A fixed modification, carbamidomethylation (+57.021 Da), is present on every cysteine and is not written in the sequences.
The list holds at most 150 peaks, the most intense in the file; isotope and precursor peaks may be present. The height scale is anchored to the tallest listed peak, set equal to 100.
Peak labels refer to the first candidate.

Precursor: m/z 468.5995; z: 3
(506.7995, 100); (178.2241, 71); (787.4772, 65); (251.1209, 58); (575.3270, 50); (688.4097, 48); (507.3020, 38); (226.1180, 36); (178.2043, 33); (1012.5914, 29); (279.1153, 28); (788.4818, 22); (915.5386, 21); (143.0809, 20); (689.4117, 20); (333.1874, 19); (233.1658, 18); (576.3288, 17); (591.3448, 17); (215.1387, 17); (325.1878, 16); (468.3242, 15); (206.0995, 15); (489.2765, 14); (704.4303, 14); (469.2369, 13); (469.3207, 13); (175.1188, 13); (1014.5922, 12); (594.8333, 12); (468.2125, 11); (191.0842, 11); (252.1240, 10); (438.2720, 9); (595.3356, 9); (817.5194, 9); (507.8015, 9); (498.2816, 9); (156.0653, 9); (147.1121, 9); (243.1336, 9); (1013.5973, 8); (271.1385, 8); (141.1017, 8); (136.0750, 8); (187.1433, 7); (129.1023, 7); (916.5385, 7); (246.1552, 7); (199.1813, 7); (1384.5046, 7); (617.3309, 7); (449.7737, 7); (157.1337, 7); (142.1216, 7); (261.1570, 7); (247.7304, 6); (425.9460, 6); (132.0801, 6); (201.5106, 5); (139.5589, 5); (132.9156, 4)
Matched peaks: 175.1188 y1, 246.1552 y2, 333.1874 y3, 575.3270 y4, 688.4097 y5, 787.4772 y6, 915.5386 y7, 1012.5914 y8, 506.7995 y8^2+, 279.1153 b2, 498.2816 y8-NH3^2+, 251.1209 a2, 226.1180 internal PQ, 325.1878 internal PQV, 438.2720 internal LPQV, 252.1240 a2 M+1, 507.3020 y8^2+ M+1, 507.8015 y8^2+ M+2, 576.3288 y4 M+1, 689.4117 y5 M+1, 788.4818 y6 M+1, 916.5385 y7 M+1, 1013.5973 y8 M+1
Proposed peptide: MFLPQVIK[GG]SAR, probability 0.99
Precursor mass error: +0.8 ppm
Protein: Methionine synthase (MTR, Q99707)
Protein's organism: Homo sapiens
Measured neutral mass: 1402.777 Da
Order not fixed by the main ion series: M1-F2

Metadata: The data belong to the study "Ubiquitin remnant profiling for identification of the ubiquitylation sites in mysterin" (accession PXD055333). Sample source (organism): Homo sapiens. Sample conditions: strain: HEK293T; material: cells; genotype: mysterin RING finger mutant (H4014N) overexpression; extract: K-ε-GG ubiquitin remnant peptide enrichment. Digestion enzyme: trypsin. The mass spectrometer used was Orbitrap Fusion Lumos, with HCD as the fragmentation method.